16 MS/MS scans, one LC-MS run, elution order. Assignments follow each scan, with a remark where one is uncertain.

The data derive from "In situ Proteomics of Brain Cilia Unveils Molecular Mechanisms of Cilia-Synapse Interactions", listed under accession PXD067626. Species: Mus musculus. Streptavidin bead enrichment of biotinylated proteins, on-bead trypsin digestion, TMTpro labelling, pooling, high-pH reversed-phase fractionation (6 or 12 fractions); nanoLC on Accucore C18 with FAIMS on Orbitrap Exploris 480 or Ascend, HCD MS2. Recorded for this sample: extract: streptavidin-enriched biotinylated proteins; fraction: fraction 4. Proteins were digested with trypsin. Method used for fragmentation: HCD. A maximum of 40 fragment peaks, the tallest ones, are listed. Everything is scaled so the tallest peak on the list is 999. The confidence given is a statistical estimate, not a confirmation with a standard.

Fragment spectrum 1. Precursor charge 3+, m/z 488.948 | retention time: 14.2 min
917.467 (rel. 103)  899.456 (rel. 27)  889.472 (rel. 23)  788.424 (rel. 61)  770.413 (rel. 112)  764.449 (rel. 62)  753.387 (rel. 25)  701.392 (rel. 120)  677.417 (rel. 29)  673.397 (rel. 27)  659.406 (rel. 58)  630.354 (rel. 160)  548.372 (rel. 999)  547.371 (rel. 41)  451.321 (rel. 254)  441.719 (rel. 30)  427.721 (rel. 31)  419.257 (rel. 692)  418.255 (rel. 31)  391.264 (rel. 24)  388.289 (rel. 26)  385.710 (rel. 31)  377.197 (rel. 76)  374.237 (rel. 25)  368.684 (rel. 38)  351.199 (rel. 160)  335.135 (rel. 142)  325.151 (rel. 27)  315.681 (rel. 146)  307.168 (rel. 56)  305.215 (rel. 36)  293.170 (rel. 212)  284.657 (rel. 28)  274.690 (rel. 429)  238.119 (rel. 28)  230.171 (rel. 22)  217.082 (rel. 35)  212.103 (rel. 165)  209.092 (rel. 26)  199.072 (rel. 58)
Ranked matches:
- (tmtpro)-NPNASEPK(tmtpro) (confidence 99%)
Mods: a TMTpro tag on the N-terminus and a TMTpro tag on K8 | Matched intensity: 74% | Bond coverage: 6 of 7 | Protein's organism: Mus musculus
Labelled peaks: SE-18 internal 199.072; PN internal 212.103; SE internal 217.082; y2^2 274.690; intact tag 305.215; a1 391.264; b1 419.257; y1 451.321; y2 548.372; b3 630.354; y3-18 659.406; a4 673.397; y3 677.417; b4 701.392; y4 764.449; b5-18 770.413; b5 788.424; a6 889.472; b6-18 899.456; b6 917.467

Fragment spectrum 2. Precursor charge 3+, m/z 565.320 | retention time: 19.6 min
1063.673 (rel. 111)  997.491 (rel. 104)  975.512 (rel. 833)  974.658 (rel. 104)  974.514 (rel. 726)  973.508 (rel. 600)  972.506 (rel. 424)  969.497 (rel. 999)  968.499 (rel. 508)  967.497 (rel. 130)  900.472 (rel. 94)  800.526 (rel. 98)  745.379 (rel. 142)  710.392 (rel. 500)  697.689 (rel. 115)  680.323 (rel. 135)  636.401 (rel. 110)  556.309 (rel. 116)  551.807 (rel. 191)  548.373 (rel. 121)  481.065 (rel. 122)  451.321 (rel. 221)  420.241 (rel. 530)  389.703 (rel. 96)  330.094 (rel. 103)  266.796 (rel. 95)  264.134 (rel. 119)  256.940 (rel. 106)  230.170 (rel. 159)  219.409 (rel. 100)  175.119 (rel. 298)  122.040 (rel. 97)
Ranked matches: no confident match

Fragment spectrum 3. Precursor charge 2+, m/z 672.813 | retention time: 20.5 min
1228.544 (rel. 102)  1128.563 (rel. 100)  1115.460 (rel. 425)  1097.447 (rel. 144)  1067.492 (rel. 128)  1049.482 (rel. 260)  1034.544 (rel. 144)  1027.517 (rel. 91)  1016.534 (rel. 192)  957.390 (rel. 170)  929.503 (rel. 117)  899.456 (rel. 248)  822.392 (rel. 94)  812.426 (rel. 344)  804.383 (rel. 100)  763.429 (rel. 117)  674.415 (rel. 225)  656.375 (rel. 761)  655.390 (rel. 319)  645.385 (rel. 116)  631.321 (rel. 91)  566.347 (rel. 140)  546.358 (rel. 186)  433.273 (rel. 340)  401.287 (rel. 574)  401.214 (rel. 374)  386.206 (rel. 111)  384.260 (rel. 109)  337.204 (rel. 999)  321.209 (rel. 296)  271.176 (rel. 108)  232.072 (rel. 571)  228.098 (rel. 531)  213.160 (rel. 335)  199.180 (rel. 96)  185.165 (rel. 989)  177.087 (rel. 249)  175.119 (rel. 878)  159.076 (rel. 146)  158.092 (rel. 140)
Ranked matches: unknown

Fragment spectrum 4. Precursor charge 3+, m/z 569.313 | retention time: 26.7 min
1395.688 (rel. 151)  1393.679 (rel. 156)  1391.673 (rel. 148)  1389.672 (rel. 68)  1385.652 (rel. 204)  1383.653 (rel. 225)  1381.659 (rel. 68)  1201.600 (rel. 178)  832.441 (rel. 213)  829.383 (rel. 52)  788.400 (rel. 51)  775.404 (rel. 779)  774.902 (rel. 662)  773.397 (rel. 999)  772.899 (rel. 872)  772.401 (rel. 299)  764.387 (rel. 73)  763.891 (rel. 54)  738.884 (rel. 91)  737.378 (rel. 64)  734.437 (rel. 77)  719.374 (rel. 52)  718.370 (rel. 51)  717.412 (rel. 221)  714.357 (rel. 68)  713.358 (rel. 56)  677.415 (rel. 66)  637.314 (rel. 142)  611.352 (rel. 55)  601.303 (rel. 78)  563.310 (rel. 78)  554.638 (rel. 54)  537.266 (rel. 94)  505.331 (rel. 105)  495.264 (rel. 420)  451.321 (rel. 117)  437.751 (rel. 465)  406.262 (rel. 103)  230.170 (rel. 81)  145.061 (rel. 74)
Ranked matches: unassigned

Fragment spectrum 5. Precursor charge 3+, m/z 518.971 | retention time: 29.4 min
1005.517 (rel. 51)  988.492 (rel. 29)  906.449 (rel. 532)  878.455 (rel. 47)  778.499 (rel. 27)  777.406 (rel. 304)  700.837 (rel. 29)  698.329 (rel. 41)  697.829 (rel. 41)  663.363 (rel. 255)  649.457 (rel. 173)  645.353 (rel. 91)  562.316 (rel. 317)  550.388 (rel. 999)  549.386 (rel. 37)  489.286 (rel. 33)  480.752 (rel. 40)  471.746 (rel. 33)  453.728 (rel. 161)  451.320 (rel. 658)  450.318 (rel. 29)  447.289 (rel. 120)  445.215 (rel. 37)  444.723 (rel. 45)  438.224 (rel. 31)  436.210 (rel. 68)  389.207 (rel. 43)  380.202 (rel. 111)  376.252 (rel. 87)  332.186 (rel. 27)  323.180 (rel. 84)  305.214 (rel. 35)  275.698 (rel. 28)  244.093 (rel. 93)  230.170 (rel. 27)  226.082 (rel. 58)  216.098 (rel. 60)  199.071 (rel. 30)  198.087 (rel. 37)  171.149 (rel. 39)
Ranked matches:
- (tmtpro)-AADTNEVVK(tmtpro) (confidence 99%)
Mods: a TMTpro tag on the N-terminus and a TMTpro tag on K9 | Matched intensity: 80% | Bond coverage: 8 of 8 | Protein's organism: Mus musculus
Labelled peaks: TN-18 internal 198.087; TN internal 216.098; NE-18 internal 226.082; NE internal 244.093; y2^2 275.698; intact tag 305.214; b1 376.252; b2 447.289; y1 451.320; y2 550.388; b3 562.316; b4-18 645.353; y3 649.457; b4 663.363; b5 777.406; y4 778.499; a6 878.455; b6 906.449; b7-17 988.492; b7 1005.517

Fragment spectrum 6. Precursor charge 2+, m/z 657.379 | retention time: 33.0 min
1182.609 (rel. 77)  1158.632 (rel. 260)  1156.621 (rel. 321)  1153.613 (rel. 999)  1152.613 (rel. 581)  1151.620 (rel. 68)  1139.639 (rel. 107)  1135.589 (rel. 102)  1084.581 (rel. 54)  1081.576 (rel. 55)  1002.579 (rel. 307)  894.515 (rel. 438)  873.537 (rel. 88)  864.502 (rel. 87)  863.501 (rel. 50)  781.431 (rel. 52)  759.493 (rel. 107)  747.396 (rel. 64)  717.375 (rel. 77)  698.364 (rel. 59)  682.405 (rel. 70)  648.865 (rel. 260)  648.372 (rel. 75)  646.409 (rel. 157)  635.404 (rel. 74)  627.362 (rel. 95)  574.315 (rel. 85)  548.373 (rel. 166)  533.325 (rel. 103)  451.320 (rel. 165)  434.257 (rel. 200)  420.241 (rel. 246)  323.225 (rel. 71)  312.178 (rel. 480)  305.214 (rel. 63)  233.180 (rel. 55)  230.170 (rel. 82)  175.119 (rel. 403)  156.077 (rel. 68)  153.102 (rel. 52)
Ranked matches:
- (tmtpro)-DLLINEHR (confidence 99%)
Mods: a TMTpro tag on the N-terminus | Matched intensity: 42% | Bond coverage: 7 of 7
Labelled peaks: y1 175.119; intact tag 305.214; y2 312.178; b1 420.241; b2 533.325; b3 646.409; parent-18^2 648.372; parent-17^2 648.865; b4 759.493; y6 781.431; b5 873.537; y7 894.515; b6 1002.579; b7 1139.639

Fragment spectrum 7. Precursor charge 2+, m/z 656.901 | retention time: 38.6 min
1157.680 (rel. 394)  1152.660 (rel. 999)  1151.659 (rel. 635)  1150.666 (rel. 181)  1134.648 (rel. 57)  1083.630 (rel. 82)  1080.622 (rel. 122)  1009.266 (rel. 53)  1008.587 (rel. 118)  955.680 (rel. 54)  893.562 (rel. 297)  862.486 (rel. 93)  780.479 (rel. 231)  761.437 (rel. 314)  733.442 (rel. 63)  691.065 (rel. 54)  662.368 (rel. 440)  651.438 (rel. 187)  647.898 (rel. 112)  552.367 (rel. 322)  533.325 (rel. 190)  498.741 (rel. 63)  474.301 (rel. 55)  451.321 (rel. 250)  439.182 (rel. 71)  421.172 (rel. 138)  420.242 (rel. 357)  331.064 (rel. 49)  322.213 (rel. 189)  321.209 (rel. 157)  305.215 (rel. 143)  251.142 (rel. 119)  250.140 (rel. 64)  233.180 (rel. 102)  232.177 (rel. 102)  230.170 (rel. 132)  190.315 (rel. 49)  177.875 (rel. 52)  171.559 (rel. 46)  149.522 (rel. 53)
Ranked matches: unknown

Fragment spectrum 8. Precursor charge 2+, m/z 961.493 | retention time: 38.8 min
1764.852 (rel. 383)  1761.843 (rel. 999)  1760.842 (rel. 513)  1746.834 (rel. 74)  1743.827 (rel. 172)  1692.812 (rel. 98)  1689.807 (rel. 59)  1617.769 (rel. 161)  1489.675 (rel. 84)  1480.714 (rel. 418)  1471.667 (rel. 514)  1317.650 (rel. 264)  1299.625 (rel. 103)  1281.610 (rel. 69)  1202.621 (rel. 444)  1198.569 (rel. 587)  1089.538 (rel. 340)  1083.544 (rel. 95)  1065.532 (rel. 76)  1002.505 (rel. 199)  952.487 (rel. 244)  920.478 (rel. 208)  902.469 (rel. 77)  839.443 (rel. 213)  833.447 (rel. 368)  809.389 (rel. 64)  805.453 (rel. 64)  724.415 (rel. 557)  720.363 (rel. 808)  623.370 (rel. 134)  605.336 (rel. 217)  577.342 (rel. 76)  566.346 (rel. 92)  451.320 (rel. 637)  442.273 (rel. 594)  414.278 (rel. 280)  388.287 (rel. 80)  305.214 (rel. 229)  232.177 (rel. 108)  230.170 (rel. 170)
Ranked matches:
- (tmtpro)-HYDLSYDTGDK(tmtpro) (confidence 99%)
Mods: a TMTpro tag on the N-terminus and a TMTpro tag on K11 | Matched intensity: 73% | Bond coverage: 10 of 10 | Protein's organism: Mus musculus
Labelled peaks: intact tag 305.214; a1 414.278; b1 442.273; y1 451.320; y2 566.346; a2 577.342; b2 605.336; y3 623.370; b3 720.363; y4 724.415; a4 805.453; b4 833.447; y5 839.443; b5-18 902.469; b5 920.478; parent-18^2 952.487; y6 1002.505; b6-18 1065.532; b6 1083.544; y7 1089.538; b7 1198.569; y8 1202.621; b8-18 1281.610; b8 1299.625; y9 1317.650; b10 1471.667; y10 1480.714

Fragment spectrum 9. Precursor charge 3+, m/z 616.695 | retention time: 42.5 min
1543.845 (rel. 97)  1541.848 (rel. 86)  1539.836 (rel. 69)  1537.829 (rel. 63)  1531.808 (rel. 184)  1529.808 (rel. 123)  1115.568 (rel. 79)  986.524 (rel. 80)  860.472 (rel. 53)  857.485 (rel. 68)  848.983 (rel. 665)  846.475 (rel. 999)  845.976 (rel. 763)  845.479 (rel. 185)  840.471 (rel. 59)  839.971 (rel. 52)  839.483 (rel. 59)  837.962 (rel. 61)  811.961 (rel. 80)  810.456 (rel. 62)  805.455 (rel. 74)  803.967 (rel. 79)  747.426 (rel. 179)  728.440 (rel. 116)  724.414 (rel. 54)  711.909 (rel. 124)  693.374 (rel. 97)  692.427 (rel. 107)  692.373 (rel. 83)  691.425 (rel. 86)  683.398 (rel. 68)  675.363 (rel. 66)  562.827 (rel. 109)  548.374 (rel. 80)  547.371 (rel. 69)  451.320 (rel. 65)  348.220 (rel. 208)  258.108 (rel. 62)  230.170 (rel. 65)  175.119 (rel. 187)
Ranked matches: unassigned

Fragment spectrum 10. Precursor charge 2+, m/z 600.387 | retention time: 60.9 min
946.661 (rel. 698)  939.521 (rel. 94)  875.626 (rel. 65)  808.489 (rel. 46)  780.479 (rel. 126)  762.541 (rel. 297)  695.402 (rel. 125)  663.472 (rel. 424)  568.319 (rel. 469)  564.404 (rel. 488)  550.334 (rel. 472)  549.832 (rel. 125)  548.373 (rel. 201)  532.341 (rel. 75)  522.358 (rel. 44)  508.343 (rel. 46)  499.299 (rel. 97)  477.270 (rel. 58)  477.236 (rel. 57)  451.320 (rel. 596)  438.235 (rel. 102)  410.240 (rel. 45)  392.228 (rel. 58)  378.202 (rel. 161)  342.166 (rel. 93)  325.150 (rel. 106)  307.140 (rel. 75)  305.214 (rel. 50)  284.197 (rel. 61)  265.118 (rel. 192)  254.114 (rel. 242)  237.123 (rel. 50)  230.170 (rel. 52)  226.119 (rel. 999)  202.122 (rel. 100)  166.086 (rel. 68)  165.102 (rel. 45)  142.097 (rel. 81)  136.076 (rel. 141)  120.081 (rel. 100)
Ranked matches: unidentified

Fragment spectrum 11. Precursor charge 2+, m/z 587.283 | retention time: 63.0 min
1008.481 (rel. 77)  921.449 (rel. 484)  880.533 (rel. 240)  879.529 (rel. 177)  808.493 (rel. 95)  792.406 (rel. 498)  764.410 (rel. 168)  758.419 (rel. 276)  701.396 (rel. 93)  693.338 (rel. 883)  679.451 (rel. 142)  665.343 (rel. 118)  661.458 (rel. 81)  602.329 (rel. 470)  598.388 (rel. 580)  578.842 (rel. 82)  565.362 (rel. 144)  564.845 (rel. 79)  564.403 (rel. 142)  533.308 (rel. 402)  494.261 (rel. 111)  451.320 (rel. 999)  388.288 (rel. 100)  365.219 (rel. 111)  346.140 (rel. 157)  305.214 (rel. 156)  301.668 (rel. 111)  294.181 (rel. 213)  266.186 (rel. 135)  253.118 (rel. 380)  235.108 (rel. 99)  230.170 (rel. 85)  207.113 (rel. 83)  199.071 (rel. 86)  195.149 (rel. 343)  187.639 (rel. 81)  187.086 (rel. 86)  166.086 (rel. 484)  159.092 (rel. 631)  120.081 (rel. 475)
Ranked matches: unidentified

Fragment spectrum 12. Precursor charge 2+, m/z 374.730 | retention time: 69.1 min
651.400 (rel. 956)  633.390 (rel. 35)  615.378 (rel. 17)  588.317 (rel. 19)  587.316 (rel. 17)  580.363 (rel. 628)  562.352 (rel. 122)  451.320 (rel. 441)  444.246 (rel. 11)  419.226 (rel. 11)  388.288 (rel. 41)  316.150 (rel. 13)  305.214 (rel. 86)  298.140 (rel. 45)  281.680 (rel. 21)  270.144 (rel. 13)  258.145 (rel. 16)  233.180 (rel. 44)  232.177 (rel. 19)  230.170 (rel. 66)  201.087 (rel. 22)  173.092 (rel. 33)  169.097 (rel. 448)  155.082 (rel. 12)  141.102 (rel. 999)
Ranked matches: unassigned

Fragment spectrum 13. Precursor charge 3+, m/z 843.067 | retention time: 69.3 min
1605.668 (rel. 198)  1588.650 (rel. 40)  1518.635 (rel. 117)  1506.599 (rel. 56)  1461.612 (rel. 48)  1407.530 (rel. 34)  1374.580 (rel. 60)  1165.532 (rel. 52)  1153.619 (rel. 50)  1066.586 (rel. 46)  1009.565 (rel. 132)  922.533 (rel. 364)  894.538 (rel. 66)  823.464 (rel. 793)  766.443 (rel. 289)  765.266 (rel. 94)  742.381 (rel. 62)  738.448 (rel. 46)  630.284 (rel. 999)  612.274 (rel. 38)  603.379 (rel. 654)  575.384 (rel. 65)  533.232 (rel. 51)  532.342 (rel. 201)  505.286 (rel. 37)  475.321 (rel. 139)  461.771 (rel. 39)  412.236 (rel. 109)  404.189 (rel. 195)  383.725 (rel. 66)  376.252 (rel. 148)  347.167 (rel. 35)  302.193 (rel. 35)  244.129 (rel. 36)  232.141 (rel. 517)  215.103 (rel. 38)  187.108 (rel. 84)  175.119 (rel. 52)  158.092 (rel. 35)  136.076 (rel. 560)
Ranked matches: not identified

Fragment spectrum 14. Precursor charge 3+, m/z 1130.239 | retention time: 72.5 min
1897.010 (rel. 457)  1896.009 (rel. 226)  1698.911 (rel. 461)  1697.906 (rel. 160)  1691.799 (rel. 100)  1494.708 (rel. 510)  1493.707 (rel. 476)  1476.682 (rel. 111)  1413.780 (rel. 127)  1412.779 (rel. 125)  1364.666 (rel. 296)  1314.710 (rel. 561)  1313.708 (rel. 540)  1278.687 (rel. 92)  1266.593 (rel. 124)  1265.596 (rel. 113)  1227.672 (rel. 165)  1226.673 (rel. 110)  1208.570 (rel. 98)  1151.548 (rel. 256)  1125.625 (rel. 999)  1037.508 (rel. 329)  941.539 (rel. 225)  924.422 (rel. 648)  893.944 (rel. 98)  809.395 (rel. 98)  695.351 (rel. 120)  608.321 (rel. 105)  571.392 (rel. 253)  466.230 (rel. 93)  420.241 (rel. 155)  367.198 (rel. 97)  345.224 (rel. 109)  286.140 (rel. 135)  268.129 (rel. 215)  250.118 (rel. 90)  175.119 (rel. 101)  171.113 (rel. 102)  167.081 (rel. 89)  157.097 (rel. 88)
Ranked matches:
- (tmtpro)-DTSSNDINGGVEPTPSTVSTPSPSADLLGLR (confidence 99%)
Mods: a TMTpro tag on the N-terminus | Matched intensity: 89% | Bond coverage: 20 of 30 | Protein's organism: Mus musculus
Labelled peaks: GV internal 157.097; LG internal 171.113; y1 175.119; GVE-18 internal 268.129; GVE internal 286.140; y3 345.224; b1 420.241; y5 571.392; b3 608.321; b4 695.351; b5 809.395; b6 924.422; y9 941.539; b7 1037.508; y11 1125.625; b8 1151.548; b9 1208.570; y12 1226.673; y12 13C 1227.672; b10 1265.596; b10 13C 1266.593; y13 1313.708; y13 13C 1314.710; b11 1364.666; y14 1412.779; y14 13C 1413.780; b12-17 1476.682; b12 1493.707; b12 13C 1494.708; b14 1691.799; y17 1697.906; y19 1896.009; y19 13C 1897.010

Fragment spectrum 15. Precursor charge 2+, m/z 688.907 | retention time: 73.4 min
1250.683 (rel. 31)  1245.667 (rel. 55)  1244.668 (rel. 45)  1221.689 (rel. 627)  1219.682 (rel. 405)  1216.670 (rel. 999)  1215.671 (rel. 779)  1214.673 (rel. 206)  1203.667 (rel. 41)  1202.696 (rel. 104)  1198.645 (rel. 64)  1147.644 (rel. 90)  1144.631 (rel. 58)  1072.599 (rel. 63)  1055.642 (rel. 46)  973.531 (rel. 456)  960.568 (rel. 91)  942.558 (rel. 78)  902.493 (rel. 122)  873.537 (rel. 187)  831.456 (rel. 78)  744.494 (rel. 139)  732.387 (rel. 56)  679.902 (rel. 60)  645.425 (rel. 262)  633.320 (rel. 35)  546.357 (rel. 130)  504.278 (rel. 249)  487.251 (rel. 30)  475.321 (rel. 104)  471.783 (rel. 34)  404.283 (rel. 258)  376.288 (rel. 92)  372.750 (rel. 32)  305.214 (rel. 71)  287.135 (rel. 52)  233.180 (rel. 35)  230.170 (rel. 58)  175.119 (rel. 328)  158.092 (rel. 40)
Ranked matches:
- (tmtpro)-VAAVVESLER (confidence 99%)
Mods: a TMTpro tag on the N-terminus | Matched intensity: 46% | Bond coverage: 8 of 9 | Protein's organism: Mus musculus
Labelled peaks: y1-17 158.092; y1 175.119; y2-17 287.135; intact tag 305.214; a1 376.288; b1 404.283; b2 475.321; y4-17 487.251; y4 504.278; b3 546.357; y5 633.320; b4 645.425; parent-18^2 679.902; y6 732.387; b5 744.494; y7 831.456; b6 873.537; y8 902.493; b7-18 942.558; b7 960.568; y9 973.531; b8-18 1055.642; b9 1202.696

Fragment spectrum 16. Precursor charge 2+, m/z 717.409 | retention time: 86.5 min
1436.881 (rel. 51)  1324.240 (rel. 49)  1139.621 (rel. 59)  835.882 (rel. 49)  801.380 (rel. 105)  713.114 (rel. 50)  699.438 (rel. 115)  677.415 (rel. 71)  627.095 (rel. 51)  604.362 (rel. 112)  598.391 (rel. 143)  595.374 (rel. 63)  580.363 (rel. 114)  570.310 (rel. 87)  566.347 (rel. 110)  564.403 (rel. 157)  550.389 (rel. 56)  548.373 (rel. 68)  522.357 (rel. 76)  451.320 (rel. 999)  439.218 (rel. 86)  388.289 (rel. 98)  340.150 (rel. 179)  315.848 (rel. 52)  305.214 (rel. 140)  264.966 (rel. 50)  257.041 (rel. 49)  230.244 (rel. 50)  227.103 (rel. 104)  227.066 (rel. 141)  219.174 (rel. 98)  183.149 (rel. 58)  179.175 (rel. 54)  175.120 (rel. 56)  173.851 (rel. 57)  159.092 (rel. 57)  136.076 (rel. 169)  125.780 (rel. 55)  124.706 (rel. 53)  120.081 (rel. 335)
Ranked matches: unassigned